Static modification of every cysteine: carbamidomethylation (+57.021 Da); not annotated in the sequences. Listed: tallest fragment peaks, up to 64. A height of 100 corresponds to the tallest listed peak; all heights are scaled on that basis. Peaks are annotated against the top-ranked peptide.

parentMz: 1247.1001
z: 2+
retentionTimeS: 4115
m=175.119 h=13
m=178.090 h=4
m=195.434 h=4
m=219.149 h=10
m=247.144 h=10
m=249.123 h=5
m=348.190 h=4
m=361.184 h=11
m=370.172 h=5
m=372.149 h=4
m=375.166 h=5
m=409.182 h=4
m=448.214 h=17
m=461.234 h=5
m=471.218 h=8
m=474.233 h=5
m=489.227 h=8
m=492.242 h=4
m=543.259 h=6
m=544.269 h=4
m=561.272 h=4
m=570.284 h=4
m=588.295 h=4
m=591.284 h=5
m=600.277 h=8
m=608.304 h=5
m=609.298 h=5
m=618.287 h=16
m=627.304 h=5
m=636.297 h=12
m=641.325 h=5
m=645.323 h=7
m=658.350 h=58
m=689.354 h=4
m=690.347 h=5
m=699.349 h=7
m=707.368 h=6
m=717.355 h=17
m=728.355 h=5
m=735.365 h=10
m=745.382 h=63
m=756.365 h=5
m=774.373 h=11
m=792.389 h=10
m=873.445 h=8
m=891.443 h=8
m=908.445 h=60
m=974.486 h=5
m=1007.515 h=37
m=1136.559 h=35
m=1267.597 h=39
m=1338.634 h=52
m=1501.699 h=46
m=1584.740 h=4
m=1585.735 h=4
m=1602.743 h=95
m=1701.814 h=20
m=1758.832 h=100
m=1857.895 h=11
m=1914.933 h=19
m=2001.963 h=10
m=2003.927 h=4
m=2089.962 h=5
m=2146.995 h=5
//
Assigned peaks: 175.12 = y(1); 361.18 = y(3); 448.21 = y(4); 658.35 = y(6); 745.38 = y(7); 908.45 = y(8); 1007.52 = y(9); 1136.56 = y(10); 1267.60 = y(11); 1338.63 = y(12); 1501.70 = y(13); 1602.74 = y(14); 1701.81 = y(15); 1758.83 = y(16); 1857.90 = y(17); 1914.93 = y(18); 2001.96 = y(19); 247.14 = b(2); 348.19 = b(3); 492.24 = b(5); 636.30 = b(7); 735.37 = b(8); 792.39 = b(9); 544.27 = y(5)-NH3; 641.33 = y(6)-NH3; 728.36 = y(7)-NH3; 1584.74 = y(14)-H2O; 474.23 = b(5)-H2O; 618.29 = b(7)-H2O; 717.36 = b(8)-H2O; 774.37 = b(9)-H2O; 873.45 = b(10)-H2O; 974.49 = b(11)-H2O; 219.15 = a(2); 608.30 = a(7); 707.37 = a(8); 249.12 = FT internal; 1585.74 = y(14)-H2O iso1
Best candidate: VFTGSSGVGVTYAMEVYSPISGER, probability 99%
Mods: none
Monoisotopic mass: 2492.1893 Da
Precursor error: -1.5 ppm
Share of listed intensity explained: 86%
Backbone bonds with an ion: 19 of 23
Stretches of unproven order: V1-F2, G4-S5, P19-I20, G22-E23

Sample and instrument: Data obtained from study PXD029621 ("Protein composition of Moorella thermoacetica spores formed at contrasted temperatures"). The sample comes from Moorella thermoacetica ATCC 39073. Experimental condition: strain: ATCC 39073; material: spores; treatment: sporulation at 55 °C; medium: meat liver agar; extract: total spore protein extract. The proteins were cleaved with trypsin. Spectra were recorded on Exactive Plus using HCD fragmentation.